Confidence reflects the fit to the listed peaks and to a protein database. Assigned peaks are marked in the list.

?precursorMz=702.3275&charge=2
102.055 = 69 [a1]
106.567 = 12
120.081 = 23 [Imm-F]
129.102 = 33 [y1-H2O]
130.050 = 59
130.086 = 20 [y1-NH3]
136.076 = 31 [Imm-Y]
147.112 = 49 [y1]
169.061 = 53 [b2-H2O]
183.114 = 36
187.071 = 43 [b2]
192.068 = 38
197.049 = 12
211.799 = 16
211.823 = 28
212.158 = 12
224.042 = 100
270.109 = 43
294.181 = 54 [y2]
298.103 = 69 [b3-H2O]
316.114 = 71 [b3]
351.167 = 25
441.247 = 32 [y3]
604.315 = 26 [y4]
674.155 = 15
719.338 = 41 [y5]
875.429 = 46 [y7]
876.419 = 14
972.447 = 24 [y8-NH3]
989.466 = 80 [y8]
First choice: EGEVNGVDYFFK
P(correct): 99%
Mods: none; Calculated mass: 1402.6405 Da; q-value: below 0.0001; Protein's organism: Bacillus subtilis; Residues whose order the peaks leave open: E1-G2, G6-V7

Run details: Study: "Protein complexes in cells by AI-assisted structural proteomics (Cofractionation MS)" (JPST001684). The origin of the sample is Bacillus subtilis subsp. subtilis str. 168. Experimental condition: strain: 168. Digested with trypsin. Measured on Q Exactive.